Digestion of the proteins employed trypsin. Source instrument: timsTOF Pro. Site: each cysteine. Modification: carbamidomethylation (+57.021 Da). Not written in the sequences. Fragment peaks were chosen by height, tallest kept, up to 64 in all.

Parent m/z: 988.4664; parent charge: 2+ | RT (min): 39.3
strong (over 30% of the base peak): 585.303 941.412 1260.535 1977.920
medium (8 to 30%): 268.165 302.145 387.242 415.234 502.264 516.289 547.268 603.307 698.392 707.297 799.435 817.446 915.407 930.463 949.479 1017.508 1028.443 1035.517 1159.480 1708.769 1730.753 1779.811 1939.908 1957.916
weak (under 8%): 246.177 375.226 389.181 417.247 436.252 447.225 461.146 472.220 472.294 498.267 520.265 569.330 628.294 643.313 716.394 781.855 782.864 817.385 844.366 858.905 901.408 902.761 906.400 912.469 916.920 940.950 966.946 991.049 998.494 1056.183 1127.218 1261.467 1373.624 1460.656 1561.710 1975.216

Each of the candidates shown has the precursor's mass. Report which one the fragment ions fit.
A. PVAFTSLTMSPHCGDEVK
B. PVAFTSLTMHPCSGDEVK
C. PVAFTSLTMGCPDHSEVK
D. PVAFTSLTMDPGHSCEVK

(A)
The b and y ion matches total 23 for A, 19 for B, 18 for C and 18 for D.

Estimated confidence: 99%
Assignments: 1260.54 (y11); 941.41 (y8); 585.30 (b6-H2O); 387.24 (a4); 1028.44 (y9); 1779.81 (y16); 817.45 (b8); 1708.77 (y15); 930.46 (b9-H2O); 799.44 (b8-H2O); 1159.48 (y10); 415.23 (b4); 707.30 (y6); 1730.75 (b16); 268.17 (b3); 698.39 (b7-H2O); 547.27 (y5); 915.41 (b17 2+); 516.29 (b5); 603.31 (b6); 1035.52 (b10); 1017.51 (b10-H2O); 498.27 (b5-H2O); 1460.66 (y13); 844.37 (y7); 246.18 (y2); 716.39 (b7); 375.23 (y3); 1373.62 (y12); 906.40 (b17-H2O 2+); 1561.71 (y14)